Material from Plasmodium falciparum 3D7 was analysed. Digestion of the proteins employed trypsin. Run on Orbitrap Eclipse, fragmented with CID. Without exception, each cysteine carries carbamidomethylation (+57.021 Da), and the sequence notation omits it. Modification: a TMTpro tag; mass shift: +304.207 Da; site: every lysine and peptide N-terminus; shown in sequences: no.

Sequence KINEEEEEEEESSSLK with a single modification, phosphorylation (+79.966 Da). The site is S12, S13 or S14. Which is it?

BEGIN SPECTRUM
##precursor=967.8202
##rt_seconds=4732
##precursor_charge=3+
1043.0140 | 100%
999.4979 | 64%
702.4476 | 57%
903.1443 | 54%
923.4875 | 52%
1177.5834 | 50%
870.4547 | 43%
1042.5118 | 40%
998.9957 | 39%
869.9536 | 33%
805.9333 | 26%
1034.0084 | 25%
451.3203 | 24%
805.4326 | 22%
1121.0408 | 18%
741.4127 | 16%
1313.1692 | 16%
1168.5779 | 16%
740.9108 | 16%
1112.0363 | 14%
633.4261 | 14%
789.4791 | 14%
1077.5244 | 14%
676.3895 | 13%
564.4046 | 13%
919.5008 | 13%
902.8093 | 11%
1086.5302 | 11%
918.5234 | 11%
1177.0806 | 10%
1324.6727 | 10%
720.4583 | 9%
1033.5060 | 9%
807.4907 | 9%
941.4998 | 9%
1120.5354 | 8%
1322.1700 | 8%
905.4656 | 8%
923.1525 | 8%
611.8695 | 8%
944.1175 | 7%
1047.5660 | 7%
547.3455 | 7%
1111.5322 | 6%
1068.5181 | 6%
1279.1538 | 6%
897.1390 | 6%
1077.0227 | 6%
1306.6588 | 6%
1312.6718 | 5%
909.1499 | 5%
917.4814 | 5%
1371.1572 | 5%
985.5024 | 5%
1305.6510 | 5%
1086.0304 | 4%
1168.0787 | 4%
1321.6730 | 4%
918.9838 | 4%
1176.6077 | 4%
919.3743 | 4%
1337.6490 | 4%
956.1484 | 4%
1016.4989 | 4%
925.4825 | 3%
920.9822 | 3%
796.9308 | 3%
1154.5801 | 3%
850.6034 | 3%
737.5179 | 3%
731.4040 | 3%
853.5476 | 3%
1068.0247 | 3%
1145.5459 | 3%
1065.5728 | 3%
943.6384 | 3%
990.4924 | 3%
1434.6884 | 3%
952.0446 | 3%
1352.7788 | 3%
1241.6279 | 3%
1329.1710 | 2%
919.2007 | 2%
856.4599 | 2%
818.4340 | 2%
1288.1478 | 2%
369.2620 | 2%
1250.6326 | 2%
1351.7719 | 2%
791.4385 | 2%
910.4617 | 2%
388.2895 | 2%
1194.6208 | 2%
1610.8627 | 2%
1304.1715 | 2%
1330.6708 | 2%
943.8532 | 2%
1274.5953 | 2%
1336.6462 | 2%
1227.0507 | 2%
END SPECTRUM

What is seen for y3 at 731.4040 and b13^2 at 1086.0304 fits S14 and does not fit S13. The ion evidence from y3 at 731.4040, b12^2 at 1042.5118 and b13^2 at 1086.0304 matches a modified S14 and not a modification on S12. The modification lies on S14, hence KINEEEEEEEESSS[+79.9663]LK.

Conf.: near certain, 99%
Peak labels: 369.2620 -> b1^2, 451.3203 -> y1, 547.3455 -> b4^2, 564.4046 -> y2, 611.8695 -> b5^2, 633.4261 -> y3-H3PO4, 676.3895 -> b6^2, 720.4583 -> y4-H3PO4, 731.4040 -> y3, 737.5179 -> b1, 740.9108 -> b7^2, 741.4127 -> b7^2 isotope, 805.4326 -> b8^2, 805.9333 -> b8^2 isotope, 807.4907 -> y5-H3PO4, 818.4340 -> y4, 850.6034 -> b2, 869.9536 -> b9^2, 870.4547 -> b9^2 isotope, 905.4656 -> y5, 998.9957 -> b11^2, 999.4979 -> b11^2 isotope, 1016.4989 -> y6-H2O, 1033.5060 -> b12-H2O^2, 1034.0084 -> b12-NH3^2, 1042.5118 -> b12^2, 1065.5728 -> y7-H3PO4, 1077.0227 -> b13-H2O^2, 1077.5244 -> b13-NH3^2, 1086.0304 -> b13^2, 1120.5354 -> b14-H3PO4^2, 1121.0408 -> b14-H3PO4^2 isotope, 1145.5459 -> y7-H2O, 1177.0806 -> b15-H3PO4^2, 1194.6208 -> y8-H3PO4, 1274.5953 -> y8-H2O, 1351.7719 -> b6, 1352.7788 -> b6 isotope